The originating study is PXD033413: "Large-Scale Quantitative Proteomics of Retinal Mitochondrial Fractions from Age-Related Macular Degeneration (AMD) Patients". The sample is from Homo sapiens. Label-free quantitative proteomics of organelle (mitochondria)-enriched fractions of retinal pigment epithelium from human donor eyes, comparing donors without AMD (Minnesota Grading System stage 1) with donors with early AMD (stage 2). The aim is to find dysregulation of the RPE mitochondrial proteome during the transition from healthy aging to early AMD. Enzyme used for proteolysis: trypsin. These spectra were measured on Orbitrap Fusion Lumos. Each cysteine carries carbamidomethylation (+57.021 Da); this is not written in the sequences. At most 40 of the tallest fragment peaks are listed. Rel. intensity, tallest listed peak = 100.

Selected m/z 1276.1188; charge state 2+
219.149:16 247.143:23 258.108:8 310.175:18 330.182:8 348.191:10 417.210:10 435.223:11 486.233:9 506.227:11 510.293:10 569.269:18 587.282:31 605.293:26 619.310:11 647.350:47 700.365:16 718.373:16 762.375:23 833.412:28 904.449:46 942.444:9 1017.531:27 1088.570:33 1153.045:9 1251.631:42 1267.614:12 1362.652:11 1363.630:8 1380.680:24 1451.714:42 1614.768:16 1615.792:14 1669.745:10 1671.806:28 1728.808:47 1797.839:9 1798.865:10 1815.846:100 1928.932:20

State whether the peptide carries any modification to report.
Modifications to report: none.

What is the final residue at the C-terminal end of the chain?
Lysine, symbol K.

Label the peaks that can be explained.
{"a2": 219.149, "b2": 247.143, "internal-AAD": 258.108, "y2": 310.175, "b3-H2O": 330.182, "b3": 348.191, "b4-H2O": 417.210, "b4": 435.223, "y4": 510.293, "b6-H2O": 605.293, "y5": 647.350, "b7-H2O": 718.373, "y6": 762.375, "y7": 833.412, "y8": 904.449, "y9": 1017.531, "y10": 1088.570, "y22++": 1153.045, "y11": 1251.631, "precursor-NH3++": 1267.614, "y12-H2O": 1362.652, "y12": 1380.680, "y13": 1451.714, "y14": 1614.768, "y15": 1671.806, "y16": 1728.808, "y17-H2O": 1797.839, "y17": 1815.846, "y18": 1928.932}

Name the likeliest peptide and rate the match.
VFTSSTISGGYAEYALAADHTVYK
ID confidence: near certain, 99%

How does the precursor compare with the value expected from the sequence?
m/z calculated: 1276.1212. Resulting error: -1.9 ppm.

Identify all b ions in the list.
b2, b3 and b4.

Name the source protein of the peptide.
Quinone oxidoreductase (CRYZ, Q08257), residues 93 to 116.